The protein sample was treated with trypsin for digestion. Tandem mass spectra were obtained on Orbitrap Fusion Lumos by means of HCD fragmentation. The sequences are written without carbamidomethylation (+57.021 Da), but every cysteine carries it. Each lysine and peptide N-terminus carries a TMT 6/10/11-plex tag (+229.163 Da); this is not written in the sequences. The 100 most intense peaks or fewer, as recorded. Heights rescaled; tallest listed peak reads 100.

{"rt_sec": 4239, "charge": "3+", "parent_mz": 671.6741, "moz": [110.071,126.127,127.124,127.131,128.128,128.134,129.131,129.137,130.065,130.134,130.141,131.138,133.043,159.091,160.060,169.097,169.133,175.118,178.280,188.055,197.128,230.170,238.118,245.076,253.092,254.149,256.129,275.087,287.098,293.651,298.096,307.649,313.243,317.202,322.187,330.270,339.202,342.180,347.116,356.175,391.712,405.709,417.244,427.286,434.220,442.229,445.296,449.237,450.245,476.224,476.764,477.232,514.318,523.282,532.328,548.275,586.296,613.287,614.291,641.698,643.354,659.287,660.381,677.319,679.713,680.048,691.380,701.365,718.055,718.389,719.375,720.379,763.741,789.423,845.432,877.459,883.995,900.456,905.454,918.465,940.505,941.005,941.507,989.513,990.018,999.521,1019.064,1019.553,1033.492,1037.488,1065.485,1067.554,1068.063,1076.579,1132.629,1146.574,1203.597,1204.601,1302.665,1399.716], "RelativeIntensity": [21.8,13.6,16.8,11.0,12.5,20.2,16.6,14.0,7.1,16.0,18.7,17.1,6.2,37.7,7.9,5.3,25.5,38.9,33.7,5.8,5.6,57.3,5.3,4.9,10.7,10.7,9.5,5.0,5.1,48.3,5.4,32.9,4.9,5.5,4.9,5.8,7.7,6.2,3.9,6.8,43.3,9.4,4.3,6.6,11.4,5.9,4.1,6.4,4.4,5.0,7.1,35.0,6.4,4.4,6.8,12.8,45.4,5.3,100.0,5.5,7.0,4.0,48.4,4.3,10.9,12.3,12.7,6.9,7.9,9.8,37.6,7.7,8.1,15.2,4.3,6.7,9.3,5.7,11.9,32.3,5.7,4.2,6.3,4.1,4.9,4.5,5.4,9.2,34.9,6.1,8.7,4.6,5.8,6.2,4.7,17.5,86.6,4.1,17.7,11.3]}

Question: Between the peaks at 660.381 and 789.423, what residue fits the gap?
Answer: Delta = 129.042; match: glutamate (E) (residue mass 129.043).

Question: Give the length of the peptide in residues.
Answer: 15 residues.

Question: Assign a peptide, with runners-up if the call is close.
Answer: SCHPVGIDEEPLQFR
Estimated confidence: secure, 99%

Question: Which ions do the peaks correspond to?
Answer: 614.291 (b3) | 1203.597 (y10) | 230.170 (whole tag) | 660.381 (y5) | 586.296 (a3) | 175.118 (y1) | 477.232 (b2) | 1033.492 (y8) | 307.649 (b3²⁺) | 918.465 (y7) | 169.133 (int PV-CO) | 110.071 (H immonium) | 128.134 (reporter) | 130.141 (reporter) | 1302.665 (y11) | 1146.574 (y9) | 131.138 (reporter) | 127.124 (reporter) | 129.131 (reporter) | 130.134 (reporter) | 789.423 (y6) | 129.137 (reporter) | 126.127 (reporter) | 548.275 (b8²⁺) | 128.128 (reporter) | 434.220 (b6²⁺) | 1399.716 (y12) | 127.131 (reporter) | 254.149 (int PVG) | 405.709 (b5²⁺) | 339.202 (int PLQ) | 643.354 (y5-NH3) | 356.175 (b4²⁺) | 449.237 (a2) | 133.043 (C(cam) immonium) | 900.456 (y7-H2O) | 197.128 (int PV) | 317.202 (b1) | 298.096 (int CH) | 322.187 (y2) | 245.076 (int DE) | 677.319 (b10²⁺) | 1204.601 (y10 iso1)

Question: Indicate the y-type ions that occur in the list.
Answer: y1, y2, y5, y6, y7, y8, y9, y10, y11 and y12.

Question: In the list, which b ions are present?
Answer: b1, b2, b3, b4, b5, b6, b8 and b10.